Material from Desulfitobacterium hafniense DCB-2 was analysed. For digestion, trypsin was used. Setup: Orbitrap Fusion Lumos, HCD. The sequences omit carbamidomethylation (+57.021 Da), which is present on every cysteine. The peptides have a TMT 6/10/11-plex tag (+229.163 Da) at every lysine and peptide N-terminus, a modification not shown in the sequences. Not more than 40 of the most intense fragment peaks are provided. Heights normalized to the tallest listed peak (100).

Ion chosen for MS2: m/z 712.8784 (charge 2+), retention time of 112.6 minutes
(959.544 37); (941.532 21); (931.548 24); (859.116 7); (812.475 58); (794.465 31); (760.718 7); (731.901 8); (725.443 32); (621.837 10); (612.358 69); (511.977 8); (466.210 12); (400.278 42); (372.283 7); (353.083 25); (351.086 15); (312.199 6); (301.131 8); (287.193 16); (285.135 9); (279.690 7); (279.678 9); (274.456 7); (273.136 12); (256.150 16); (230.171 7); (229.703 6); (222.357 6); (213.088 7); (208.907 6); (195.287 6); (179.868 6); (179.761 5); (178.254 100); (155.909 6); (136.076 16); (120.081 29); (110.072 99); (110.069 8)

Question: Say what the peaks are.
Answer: 110.072 (immonium H), 612.358 (b4), 812.475 (b6), 400.278 (b2), 959.544 (b7), 725.443 (b5), 794.465 (b6-H2O), 120.081 (immonium F), 931.548 (a7), 941.532 (b7-H2O), 287.193 (b1), 136.076 (immonium Y), 466.210 (y3), 273.136 (int. HY-CO), 285.135 (int. FH), 301.131 (int. HY), 230.171 (cleaved tag), 372.283 (a2), 213.088 (int. PD)

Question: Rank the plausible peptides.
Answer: GLPDISFHYF
Match probability: 0.99

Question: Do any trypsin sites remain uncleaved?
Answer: No missed sites.

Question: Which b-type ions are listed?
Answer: b1, b2, b4, b5, b6 and b7.

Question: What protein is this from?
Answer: PhoH-like protein (Dhaf_4280, B8FUL5), residues 285 to 294.

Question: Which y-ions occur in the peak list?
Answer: y3.